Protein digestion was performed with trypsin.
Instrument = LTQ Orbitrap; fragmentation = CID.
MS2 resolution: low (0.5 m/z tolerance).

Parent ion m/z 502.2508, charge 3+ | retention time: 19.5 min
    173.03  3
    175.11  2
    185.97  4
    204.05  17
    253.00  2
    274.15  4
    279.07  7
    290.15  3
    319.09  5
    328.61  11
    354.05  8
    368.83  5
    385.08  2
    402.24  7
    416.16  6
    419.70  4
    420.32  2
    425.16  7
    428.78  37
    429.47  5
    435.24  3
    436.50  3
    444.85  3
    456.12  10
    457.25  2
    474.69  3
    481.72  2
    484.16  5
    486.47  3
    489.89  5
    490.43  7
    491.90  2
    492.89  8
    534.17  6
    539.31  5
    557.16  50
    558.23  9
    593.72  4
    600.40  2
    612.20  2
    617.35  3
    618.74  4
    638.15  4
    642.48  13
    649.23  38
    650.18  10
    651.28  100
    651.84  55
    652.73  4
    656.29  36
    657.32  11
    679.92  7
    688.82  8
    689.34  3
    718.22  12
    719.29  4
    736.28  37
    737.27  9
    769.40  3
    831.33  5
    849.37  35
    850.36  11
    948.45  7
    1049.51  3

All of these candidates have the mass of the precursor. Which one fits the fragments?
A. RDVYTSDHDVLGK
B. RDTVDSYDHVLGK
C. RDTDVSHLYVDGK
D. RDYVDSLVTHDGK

Choice D (RDYVDSLVTHDGK). Matched b and y ions stand at 9 for A, 6 for B, 8 for C and 25 for D.

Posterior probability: 0.99
Fragment matches:
  204.05 y2+
  279.07 y5++
  319.09 y3+
  328.61 y6++
  425.16 b7++
  428.78 y8++
  435.24 b3+
  456.12 y4+
  457.25 y4+ M+1
  474.69 b8++
  534.17 b4+
  539.31 y5-H2O+
  557.16 y5+
  558.23 y5+ M+1
  593.72 b10++
  617.35 y11++
  642.48 b11-H2O++
  649.23 b5+
  650.18 b5+ M+1
  651.28 b11++
  656.29 y6+
  657.32 y6+ M+1
  679.92 b12++
  718.22 b6-H2O+
  736.28 b6+
  737.27 b6+ M+1
  769.40 y7+
  831.33 b7-H2O+
  849.37 b7+
  850.36 b7+ M+1
  948.45 b8+
  1049.51 b9+